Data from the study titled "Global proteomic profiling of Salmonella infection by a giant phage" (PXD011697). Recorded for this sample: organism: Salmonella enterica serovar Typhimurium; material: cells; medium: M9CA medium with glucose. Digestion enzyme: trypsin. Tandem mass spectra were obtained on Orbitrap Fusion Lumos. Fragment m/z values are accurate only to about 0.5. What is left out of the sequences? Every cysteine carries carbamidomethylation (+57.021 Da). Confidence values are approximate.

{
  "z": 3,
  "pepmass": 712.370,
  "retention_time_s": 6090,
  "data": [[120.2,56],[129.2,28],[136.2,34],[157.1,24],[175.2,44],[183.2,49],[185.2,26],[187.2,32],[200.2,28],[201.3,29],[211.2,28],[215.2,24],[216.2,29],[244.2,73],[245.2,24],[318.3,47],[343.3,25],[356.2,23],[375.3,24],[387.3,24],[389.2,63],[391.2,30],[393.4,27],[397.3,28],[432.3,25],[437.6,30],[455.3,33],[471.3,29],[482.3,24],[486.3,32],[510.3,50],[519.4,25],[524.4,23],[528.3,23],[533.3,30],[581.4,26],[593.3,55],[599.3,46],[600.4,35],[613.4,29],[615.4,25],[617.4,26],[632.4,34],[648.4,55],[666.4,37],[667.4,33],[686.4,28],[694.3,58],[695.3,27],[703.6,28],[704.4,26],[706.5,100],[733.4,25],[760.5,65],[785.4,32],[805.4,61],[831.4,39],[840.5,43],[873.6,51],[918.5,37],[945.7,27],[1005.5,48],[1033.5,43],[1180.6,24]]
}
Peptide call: [Delta:H(2)C(2)]-QYAPMSVAQQSLVLFAAER
Conf.: fairly high
Modified residues: an acetaldehyde adduct on the N-terminus
Intensity explained: 31%
Backbone bonds with an ion: 11 of 18
Measured neutral mass: 2134.088 Da
Identified fragments: 706.5 -> y(6)+ | 389.2 -> b(3)+ | 805.4 -> y(7)+ | 120.2 -> Imm-F | 593.3 -> y(5)+ | 1005.5 -> y(9)+ | 318.3 -> b(2)+ | 175.2 -> y(1)+ | 918.5 -> y(8)+ | 136.2 -> Imm-Y | 785.4 -> b(7)-H2O+ | 486.3 -> b(4)+ | 686.4 -> b(6)-H2O+ | 617.4 -> b(5)+ | 375.3 -> y(3)+ | 157.1 -> y(1)-H2O+